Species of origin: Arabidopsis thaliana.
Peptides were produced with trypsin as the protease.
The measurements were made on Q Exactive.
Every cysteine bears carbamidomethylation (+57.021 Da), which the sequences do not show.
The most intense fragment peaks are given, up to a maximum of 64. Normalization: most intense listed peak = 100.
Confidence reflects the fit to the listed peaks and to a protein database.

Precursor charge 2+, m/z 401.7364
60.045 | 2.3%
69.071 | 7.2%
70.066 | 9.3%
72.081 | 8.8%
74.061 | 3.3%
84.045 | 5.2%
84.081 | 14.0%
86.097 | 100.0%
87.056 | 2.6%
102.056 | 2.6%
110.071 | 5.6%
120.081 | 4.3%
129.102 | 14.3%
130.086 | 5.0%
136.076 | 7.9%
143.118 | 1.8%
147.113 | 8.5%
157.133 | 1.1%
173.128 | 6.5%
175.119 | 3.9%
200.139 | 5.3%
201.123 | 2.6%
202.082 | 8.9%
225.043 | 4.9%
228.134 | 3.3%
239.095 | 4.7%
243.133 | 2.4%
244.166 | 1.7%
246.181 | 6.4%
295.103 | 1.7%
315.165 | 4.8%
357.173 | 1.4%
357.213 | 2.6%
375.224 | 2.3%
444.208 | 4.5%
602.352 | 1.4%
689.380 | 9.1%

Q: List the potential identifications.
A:
- ISNIEVK | near certain, 99%

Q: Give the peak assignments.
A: 147.11 = y1, 246.18 = y2, 375.22 = y3, 602.35 = y5, 689.38 = y6, 201.12 = b2, 315.17 = b3, 129.10 = y1-H2O, 130.09 = y1-NH3, 357.21 = y3-H2O, 173.13 = a2, 200.14 = int(NI-CO), 202.08 = int(SN), 228.13 = int(NI), 243.13 = int(IE), 444.21 = int(SNIE), 60.05 = immonium S, 72.08 = immonium V, 84.05 = immonium E-H2O, 84.08 = immonium K-NH3, 86.10 = immonium L/I, 87.06 = immonium N, 102.06 = immonium E